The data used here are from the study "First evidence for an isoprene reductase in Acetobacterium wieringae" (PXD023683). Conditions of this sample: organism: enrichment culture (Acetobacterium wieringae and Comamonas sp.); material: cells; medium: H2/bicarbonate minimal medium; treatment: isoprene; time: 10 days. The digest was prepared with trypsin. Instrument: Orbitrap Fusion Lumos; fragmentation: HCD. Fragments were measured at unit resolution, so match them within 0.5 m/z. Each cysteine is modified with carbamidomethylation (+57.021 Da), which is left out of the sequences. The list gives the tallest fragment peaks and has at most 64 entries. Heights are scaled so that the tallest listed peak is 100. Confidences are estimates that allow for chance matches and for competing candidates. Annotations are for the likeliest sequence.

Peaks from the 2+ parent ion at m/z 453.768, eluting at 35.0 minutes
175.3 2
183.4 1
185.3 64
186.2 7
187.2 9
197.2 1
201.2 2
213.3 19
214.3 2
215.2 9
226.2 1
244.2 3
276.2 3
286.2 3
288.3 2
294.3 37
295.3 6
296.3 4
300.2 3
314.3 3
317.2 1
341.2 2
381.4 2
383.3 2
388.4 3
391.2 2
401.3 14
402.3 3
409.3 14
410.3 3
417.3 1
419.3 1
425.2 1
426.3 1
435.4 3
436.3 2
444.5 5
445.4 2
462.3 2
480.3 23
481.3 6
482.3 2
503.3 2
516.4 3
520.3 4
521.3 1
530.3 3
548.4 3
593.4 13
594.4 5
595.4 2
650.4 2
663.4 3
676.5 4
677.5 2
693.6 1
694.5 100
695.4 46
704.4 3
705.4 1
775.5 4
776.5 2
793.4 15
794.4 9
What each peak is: 694.5 [y6], 185.3 [a2], 695.4 [y6+i], 294.3 [y2], 480.3 [y4], 213.3 [b2], 793.4 [y7], 409.3 [y3], 593.4 [y5], 794.4 [y7+i], 481.3 [y4+i], 594.4 [y5+i], 775.5 [y7-H2O], 676.5 [y6-H2O], 410.3 [y3+i], 276.2 [y2-H2O], 314.3 [b3], 286.2 [a3]
Hits:
#1 LVTLADFK, probability 0.99
Mods: none; Elemental formula: C43H71N9O12; Bond coverage: 6 of 7; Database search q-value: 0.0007